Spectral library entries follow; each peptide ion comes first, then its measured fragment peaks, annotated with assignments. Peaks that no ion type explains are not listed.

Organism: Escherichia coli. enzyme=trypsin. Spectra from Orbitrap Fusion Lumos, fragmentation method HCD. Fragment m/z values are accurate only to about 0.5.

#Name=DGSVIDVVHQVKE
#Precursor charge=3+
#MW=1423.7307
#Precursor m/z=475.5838
m/e                     Relative intensity (%)  Annotation
173.08                  100                     b(2)
640.37                  84                      y(5)
145.14                  79                      a(2)
276.15                  76                      y(2)
534.04                  76                      y(9)++
242.12                  59                      b(3)-H2O
953.61                  54                      y(8)
260.11                  54                      b(3)
Confidence: secure

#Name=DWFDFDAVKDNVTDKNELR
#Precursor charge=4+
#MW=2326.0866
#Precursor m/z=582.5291
m/e                     Relative intensity (%)  Annotation
274.14                  100                     a(2)
120.13                  87                      immonium F
666.55                  51                      y(11)++
288.23                  49                      y(2)
809.15                  39                      y(14)++
588.92                  36                      y(15)+++
284.13                  36                      b(2)-H2O
875.51                  36                      y(7)
627.30                  34                      y(16)+++
302.10                  33                      b(2)
751.66                  30                      y(13)++
716.12                  26                      y(12)++
659.40                  23                      y(5)
531.37                  22                      y(4)
676.26                  22                      y(17)+++
774.46                  21                      y(6)
940.03                  19                      y(16)++
159.11                  19                      immonium W
882.47                  18                      y(15)++
602.47                  17                      y(10)++
175.25                  17                      y(1)
Confidence: secure